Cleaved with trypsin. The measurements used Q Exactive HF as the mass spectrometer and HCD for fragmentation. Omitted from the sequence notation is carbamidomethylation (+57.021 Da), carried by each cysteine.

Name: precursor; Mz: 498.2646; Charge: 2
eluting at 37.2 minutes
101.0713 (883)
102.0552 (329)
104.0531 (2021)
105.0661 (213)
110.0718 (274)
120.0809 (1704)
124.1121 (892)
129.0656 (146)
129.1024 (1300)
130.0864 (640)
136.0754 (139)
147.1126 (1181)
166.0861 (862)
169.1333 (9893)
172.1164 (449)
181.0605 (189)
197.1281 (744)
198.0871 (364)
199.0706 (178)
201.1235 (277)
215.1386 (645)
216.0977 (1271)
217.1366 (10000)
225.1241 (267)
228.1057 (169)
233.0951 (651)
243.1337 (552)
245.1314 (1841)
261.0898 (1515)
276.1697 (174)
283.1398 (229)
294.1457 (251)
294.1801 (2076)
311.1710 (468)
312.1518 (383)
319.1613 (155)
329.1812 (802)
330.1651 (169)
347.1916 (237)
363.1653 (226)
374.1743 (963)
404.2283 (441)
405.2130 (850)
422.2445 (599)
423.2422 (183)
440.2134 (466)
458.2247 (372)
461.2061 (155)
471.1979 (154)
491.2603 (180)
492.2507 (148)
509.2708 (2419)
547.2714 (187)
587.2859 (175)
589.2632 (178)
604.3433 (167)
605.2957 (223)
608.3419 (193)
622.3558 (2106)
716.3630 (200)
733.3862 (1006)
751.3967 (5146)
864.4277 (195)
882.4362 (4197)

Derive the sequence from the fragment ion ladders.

With a charge of 2+, the precursor at m/z 498.2646 amounts to 994.515 Da as a neutral molecule.

The y ions, taken from the C-terminus, build up from water plus a proton (19.018):
y1 147.1126: +128.0948 = K
y2 294.1801: +147.0675 = F
y4 509.2708: +215.0907 = tentatively N + T, or Q + S, order unknown
y5 622.3558: +113.0850 = L/I
y6 751.3967: +129.0409 = E
y7 882.4362: +131.0395 = M
From the end of the y ladder to the whole peptide (MH+): 113.09 = L/I

b series | from N-terminus | start H+ (1.007):
b2 245.1314: +244.1241 = tentatively F + P, or L/I + M, order unknown
b3 374.1743: +129.0429 = E

So far the sequence reads LMEL[gap 215.0907]FK, with masses in place of the unread parts. Each L may be isoleucine.

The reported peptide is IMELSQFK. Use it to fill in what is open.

215.0907 Da is SQ, whose residues add up to 215.091.
Whole peptide: calculated 994.516 Da, measured 994.515.

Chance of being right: 0.99
Matched peaks: Q immonium 101.0713, E immonium 102.0552, M immonium 104.0531, F immonium 120.0809, y(1)-H2O 129.1024, y(1)-NH3 130.0864, y(1) 147.1126, internal-SQ-H2O 198.0871, internal-LS 201.1235, internal-EL-CO 215.1386, internal-SQ 216.0977, a(2) 217.1366, internal-EL-H2O 225.1241, internal-ME-CO 233.0951, internal-EL 243.1337, b(2) 245.1314, internal-ME 261.0898, y(2)-H2O 276.1697, y(2) 294.1801, internal-LSQ-H2O 311.1710, internal-LSQ 329.1812, internal-ELS 330.1651, internal-SQF 363.1653, b(3) 374.1743, y(3)-H2O 404.2283, y(3)-NH3 405.2130, internal-ELSQ 458.2247, internal-MELS 461.2061, y(4)-H2O 491.2603, y(4) 509.2708, y(5)-H2O 604.3433, y(5) 622.3558, y(6)-H2O 733.3862, y(6) 751.3967, y(7)-H2O 864.4277, y(7) 882.4362